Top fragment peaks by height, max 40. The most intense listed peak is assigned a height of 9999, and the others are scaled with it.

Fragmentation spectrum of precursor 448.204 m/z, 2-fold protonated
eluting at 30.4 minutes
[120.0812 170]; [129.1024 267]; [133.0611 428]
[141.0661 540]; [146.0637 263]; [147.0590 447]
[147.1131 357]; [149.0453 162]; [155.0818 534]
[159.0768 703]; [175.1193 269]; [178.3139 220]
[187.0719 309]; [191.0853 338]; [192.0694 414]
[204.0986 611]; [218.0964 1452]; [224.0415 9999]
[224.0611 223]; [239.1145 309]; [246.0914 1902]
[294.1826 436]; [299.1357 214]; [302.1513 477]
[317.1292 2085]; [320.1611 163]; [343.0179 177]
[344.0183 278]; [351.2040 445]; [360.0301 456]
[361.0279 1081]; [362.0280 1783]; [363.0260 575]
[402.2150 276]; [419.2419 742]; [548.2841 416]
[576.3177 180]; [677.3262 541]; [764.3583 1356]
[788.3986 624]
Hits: {"MSEEPFR": "90%"}
Chemical formula: C38H58N10O13S
Intensity explained: 13%
Cleavages seen: 5 of 6
Order taken from the database: P5-F6
Ions assigned:
[120.0812 170] (immonium F); [129.1024 267] (n/a); [133.0611 428] (n/a)
[141.0661 540] (n/a); [146.0637 263] (n/a); [147.0590 447] (n/a)
[147.1131 357] (n/a); [149.0453 162] (n/a); [155.0818 534] (n/a)
[159.0768 703] (n/a); [175.1193 269] (y1+); [178.3139 220] (n/a)
[187.0719 309] (n/a); [191.0853 338] (a2+); [192.0694 414] (n/a)
[204.0986 611] (n/a); [218.0964 1452] (n/a); [224.0415 9999] (n/a)
[224.0611 223] (n/a); [239.1145 309] (n/a); [246.0914 1902] (n/a)
[294.1826 436] (n/a); [299.1357 214] (n/a); [302.1513 477] (n/a)
[317.1292 2085] (n/a); [320.1611 163] (n/a); [343.0179 177] (n/a)
[344.0183 278] (n/a); [351.2040 445] (n/a); [360.0301 456] (n/a)
[361.0279 1081] (n/a); [362.0280 1783] (n/a); [363.0260 575] (n/a)
[402.2150 276] (y3-NH3+); [419.2419 742] (y3+); [548.2841 416] (y4+)
[576.3177 180] (n/a); [677.3262 541] (y5+); [764.3583 1356] (y6+)
[788.3986 624] (n/a)

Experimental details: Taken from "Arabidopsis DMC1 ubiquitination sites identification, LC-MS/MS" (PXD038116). Recorded for this sample: organism: Arabidopsis thaliana; material: recombinant DMC1 protein purified from Escherichia coli; treatment: in vitro ubiquitination assay. Proteolytic enzyme: trypsin. The mass spectrometer was Orbitrap Fusion Lumos.